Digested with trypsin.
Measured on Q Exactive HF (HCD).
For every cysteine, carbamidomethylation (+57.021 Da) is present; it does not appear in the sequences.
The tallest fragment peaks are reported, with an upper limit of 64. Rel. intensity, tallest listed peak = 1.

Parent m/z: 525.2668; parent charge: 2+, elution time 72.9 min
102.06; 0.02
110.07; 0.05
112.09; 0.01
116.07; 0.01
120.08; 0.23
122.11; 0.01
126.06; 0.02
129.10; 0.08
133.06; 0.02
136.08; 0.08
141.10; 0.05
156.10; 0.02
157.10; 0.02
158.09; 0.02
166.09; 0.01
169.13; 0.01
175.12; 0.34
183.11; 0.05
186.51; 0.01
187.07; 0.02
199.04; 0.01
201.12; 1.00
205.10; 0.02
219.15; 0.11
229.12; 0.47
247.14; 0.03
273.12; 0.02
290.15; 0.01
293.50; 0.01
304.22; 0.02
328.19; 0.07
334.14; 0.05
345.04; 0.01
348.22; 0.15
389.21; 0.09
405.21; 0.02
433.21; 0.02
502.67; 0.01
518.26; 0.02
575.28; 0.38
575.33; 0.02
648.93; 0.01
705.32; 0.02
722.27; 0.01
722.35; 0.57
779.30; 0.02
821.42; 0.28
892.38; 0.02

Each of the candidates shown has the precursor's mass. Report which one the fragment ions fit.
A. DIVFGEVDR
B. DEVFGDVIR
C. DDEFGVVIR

A: DIVFGEVDR.

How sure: very strong
Peak identities: {"y1 +R": 175.12, "y2 +D": 290.15, "y3 +V": 389.21, "y4 +E": 518.26, "y5 +G": 575.28, "y6 +F": 722.35, "y7 +V": 821.42, "b2 +DI": 229.12, "b3 +V": 328.19, "y1-NH3": 158.09, "y2-NH3": 273.12, "y6-NH3": 705.32, "a2": 201.12, "int. GE": 187.07, "int. FG": 205.10, "int. VF-CO": 219.15, "int. VF": 247.14, "int. FGE": 334.14, "int. VFGE": 433.21, "E immonium": 102.06, "R-NH3 immonium": 112.09, "F immonium": 120.08}